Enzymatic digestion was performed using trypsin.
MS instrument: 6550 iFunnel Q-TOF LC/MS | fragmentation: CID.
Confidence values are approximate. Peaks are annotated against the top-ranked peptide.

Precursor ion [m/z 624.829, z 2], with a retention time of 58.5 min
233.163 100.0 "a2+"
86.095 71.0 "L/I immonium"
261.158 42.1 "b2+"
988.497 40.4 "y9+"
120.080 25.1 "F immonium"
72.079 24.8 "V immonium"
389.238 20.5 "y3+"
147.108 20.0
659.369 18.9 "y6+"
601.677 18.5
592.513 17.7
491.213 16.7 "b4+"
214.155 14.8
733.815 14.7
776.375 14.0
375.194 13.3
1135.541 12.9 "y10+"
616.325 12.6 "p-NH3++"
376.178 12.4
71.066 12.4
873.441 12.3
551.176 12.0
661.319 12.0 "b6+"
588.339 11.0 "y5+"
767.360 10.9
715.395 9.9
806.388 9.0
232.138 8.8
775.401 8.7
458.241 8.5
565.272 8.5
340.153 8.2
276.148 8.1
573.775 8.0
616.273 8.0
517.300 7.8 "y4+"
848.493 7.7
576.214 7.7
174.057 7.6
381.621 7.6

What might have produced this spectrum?
LFDDVAAQLEK
Posterior probability: 99%